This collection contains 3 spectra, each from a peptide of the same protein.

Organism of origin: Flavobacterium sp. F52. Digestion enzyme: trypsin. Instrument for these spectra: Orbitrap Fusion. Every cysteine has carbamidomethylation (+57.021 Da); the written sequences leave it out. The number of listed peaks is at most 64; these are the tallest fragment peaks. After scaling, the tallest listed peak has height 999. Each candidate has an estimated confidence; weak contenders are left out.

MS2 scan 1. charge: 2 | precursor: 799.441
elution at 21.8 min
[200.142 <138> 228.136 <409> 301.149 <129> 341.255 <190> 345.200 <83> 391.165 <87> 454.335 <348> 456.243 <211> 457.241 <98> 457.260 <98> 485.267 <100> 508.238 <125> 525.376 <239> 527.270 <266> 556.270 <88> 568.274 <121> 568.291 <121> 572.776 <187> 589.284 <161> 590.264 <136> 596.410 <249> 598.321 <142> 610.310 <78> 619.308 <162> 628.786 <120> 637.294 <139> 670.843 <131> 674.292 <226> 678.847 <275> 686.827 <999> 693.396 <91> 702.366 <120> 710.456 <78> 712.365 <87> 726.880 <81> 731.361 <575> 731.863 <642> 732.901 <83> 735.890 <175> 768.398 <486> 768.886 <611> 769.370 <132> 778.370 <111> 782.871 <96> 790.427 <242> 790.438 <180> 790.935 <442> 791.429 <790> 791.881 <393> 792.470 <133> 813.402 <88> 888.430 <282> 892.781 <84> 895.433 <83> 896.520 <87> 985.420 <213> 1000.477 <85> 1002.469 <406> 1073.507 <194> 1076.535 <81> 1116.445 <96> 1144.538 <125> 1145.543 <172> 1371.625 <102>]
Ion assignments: y4 at 589.284 | y5 +I at 702.366 | y7 +GE at 888.430 | y8 +N at 1002.469 | y9 +A at 1073.507 | y10 +A at 1144.538 | y10++ at 572.776 | y12++ +VL at 678.847 | b3 +KLV at 341.255 | b4 +L at 454.335 | b5 +A at 525.376 | b6 +A at 596.410 | b7 +N at 710.456 | b9 +GE at 896.520 | y6-H2O at 813.402 | y13-NH3++ at 726.880 | prec-H2O++ at 790.438 | prec-NH3++ at 790.935 | y10 isotope at 1145.543
Interpretation: KLVLAANGEIYNHR
Probability correct: 99%

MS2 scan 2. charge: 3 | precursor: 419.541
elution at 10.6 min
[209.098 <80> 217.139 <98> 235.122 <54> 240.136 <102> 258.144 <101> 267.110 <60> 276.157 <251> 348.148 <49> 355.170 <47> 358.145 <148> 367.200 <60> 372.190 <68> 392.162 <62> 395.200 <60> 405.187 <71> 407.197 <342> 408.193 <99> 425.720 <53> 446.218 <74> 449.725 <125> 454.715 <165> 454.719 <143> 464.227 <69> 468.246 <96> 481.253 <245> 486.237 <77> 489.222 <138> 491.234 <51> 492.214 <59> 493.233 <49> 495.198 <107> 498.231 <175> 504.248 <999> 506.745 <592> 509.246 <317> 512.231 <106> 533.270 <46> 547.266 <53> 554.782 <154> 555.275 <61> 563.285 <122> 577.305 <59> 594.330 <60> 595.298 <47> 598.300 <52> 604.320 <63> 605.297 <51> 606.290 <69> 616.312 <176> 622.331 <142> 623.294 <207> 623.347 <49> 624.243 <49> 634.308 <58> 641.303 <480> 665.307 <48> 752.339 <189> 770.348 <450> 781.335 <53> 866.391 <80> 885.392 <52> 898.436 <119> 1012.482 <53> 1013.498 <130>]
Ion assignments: y2 +EK at 276.157 | y3 +M at 407.197 | y4 +P at 504.248 | y5 +H at 641.303 | y6 +E at 770.348 | y7 +K at 898.436 | y7++ at 449.725 | y8 +N at 1012.482 | y8++ at 506.745 | y9++ +I at 563.285 | b5 at 616.312 | b7++ +HP at 425.720 | b8++ +M at 491.234 | y2-H2O at 258.144 | y4-H2O at 486.237 | y5-H2O at 623.294 | y6-H2O at 752.339 | y8-NH3++ at 498.231 | y9-NH3++ at 554.782 | b5-H2O at 598.300 | a2 at 217.139 | internal EH at 267.110 | internal PME at 358.145 | internal KEH at 395.200 | internal EHPM at 495.198 | internal NKEH at 509.246
Interpretation: MINKEHPMEK
Probability correct: 99%

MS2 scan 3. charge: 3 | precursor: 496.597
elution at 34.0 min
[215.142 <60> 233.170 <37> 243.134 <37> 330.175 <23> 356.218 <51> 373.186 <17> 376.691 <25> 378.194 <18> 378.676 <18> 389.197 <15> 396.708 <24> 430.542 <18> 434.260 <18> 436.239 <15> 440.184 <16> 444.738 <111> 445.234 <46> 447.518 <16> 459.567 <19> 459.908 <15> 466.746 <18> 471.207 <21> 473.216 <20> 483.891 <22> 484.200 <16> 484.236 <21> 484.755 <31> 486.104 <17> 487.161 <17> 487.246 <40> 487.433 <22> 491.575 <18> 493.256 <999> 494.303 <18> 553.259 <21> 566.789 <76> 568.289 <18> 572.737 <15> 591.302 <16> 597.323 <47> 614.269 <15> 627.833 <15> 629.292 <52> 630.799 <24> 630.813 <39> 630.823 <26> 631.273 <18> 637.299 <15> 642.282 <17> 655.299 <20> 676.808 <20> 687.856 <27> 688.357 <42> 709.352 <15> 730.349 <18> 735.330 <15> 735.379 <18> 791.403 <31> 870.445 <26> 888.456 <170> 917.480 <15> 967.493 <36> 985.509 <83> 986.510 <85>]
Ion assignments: y4 at 434.260 | y5 +Y at 597.323 | y7 +GH at 791.403 | y8 +P at 888.456 | y9 +P at 985.509 | y9++ at 493.256 | y10++ +F at 566.789 | y10+++ at 378.194 | y12++ +EL at 687.856 | b2 +IE at 243.134 | b3 +L at 356.218 | b11++ at 627.833 | y8-H2O at 870.445 | y9-H2O at 967.493 | a2 at 215.142 | internal PGHYL at 568.289 | y12++ isotope at 688.357 | y9 isotope at 986.510
Interpretation: IELFPPGHYLSSK
Probability correct: 90%

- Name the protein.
  asparagine synthase (glutamine-hydrolyzing) (asnB_2, A0A1G5EHP0, Flavobacterium anhuiense).

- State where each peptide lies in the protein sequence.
  KLVLAANGEIYNHR (69-82), IELFPPGHYLSSK (172-184), MINKEHPMEK (422-431).

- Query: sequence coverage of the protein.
  37 of the 558 residues, or 7%.